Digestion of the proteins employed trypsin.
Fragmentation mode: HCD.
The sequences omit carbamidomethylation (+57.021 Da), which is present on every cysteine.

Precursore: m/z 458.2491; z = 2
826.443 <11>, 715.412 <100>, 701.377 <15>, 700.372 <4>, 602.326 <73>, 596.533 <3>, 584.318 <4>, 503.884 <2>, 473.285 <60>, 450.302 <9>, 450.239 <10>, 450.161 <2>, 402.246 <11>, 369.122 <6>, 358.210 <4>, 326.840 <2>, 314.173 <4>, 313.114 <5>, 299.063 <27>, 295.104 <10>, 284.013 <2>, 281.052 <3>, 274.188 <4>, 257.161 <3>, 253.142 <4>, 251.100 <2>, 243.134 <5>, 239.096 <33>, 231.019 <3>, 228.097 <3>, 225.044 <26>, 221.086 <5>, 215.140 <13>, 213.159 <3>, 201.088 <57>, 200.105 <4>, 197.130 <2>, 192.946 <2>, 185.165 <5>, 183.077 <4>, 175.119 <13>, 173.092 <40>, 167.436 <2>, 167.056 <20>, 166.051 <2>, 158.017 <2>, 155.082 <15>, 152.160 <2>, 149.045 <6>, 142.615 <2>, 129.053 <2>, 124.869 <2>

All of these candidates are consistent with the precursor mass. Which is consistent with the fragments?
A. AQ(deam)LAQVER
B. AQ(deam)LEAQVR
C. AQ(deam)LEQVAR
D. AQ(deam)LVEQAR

Option: B; peptide: AQ(deam)LEAQVR. b and y ion matches: 6 for A, 9 for B, 7 for C and 6 for D.

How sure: 99%
What each peak is: a2 173.09; y1 175.12; b2-18 183.08; internal AQ 200.11; b2 201.09; internal Q(deam)L-28 215.14; internal Q(deam)L 243.13; y2-17 257.16; y2 274.19; b3 314.17; y6^2+ 358.21; y3 402.25; y4 473.29; y5-18 584.32; y5 602.33; y6 715.41; y7-18 826.44